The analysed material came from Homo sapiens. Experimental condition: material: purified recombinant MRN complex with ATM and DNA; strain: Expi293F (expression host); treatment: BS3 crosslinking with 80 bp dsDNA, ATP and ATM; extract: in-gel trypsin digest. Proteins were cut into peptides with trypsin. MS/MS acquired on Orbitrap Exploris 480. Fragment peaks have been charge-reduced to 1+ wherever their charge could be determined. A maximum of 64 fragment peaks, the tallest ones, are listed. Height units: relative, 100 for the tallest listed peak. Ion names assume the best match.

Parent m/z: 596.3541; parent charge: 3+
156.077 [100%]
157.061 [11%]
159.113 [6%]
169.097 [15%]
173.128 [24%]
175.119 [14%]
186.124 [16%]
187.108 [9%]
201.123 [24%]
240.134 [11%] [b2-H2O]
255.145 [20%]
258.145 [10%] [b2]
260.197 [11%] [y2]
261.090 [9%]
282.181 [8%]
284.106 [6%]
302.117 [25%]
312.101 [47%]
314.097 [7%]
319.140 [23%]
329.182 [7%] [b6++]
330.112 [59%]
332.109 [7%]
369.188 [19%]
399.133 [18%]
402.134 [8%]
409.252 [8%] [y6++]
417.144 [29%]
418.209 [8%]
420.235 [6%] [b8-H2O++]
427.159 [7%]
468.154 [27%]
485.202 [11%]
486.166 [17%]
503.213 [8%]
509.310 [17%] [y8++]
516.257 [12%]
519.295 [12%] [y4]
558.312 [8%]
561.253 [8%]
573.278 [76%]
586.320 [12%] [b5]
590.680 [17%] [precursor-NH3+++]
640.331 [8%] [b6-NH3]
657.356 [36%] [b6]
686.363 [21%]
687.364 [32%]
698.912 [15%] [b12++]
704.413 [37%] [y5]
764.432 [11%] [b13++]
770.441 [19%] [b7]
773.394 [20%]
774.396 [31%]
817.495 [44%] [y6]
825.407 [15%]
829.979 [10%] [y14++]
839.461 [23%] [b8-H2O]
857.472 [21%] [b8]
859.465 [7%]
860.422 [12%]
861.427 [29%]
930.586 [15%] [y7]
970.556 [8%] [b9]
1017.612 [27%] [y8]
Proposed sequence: KEQSLALSILK(cam)QMIK (0.90)
Molecular formula: C79H143N21O23S; Precursor error: +1.0 ppm; Intensity explained: 31%; Bond coverage: 11 of 14; Taxon: Homo sapiens